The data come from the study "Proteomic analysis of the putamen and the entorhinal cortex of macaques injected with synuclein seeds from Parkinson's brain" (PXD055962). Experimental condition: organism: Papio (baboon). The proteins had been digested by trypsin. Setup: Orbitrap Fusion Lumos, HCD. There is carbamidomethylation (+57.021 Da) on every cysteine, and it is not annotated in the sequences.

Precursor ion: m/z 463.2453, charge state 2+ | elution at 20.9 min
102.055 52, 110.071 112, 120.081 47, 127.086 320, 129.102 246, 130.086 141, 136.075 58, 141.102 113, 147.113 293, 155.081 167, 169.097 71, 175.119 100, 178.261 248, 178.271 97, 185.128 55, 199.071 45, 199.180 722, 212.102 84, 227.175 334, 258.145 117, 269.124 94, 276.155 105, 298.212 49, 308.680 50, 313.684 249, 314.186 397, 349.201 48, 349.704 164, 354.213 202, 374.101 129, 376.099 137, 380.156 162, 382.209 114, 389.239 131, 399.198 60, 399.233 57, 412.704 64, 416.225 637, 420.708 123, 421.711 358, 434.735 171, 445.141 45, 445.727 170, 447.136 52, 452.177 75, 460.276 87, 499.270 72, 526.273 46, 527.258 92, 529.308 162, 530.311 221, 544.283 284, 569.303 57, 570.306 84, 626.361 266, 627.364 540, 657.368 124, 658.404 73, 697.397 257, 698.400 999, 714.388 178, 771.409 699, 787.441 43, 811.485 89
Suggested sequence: GPGGLQPGSR
Conf.: confident
Mods: none
Elemental formula: C38H64N14O13
Precursor mass error: -1.8 ppm
Explained intensity: 29%
Cleavages seen: 7 of 9
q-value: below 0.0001
Protein: Zinc finger piccolo-type domain-containing protein (A0A8I5N092)
Observed mass: 924.476 Da
Residues the ladder does not order: P7-S9
Ions assigned: 127.086 [a_2], 155.081 [b_2], 175.119 [y_1], 212.102 [b_3], 269.124 [b_4], 354.213 [a_5], 382.209 [b_5], 399.198 [y_4-17], 416.225 [y_4], 434.735 [y_9^2+], 526.273 [y_5-18], 527.258 [y_5-17], 544.283 [y_5], 657.368 [y_6], 714.388 [y_7], 771.409 [y_8]